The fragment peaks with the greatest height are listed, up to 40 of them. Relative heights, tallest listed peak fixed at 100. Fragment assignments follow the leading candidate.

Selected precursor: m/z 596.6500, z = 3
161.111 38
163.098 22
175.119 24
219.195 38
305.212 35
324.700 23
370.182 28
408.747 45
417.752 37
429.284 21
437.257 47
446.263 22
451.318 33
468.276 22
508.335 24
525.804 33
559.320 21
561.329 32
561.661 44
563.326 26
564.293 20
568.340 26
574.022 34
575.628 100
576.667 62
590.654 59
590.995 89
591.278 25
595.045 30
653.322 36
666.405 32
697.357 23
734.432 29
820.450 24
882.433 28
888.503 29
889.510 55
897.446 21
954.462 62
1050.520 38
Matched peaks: {"451.318": "y1", "508.335": "y2", "666.405": "y4", "417.752": "y6++", "446.263": "y7++", "653.322": "b4", "897.446": "b6", "954.462": "b7", "324.700": "y4-H2O++", "408.747": "y6-H2O++", "437.257": "y7-H2O++", "559.320": "y9-H2O++", "590.654": "p-H2O+++", "305.212": "intact tag"}
Leading candidate: [+304.2054]-M[+15.9949]GGSPFGPAGTGK[+304.2054]
Estimated confidence: 0.90
Modified residues: an iTRAQ 8-plex tag on the N-terminus, oxidation on M1 and an iTRAQ 8-plex tag on K13
Chemical formula: C64[13C]14H126N20[15N]2O23S
Backbone bonds with an ion: 6 of 12
From protein: Dynein heavy chain, cytoplasmic (DHC1, B7GDZ2)
Protein positions: 1679-1691
Order not fixed by the main ion series: M1-S4, P5-F6, P8-A9, G10-T11

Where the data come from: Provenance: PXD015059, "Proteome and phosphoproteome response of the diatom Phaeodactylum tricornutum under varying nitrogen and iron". Sampled organism(s): Phaeodactylum tricornutum. Sample conditions: material: cells. The digesting enzyme was trypsin. Tandem mass spectra were obtained on LTQ Orbitrap Velos.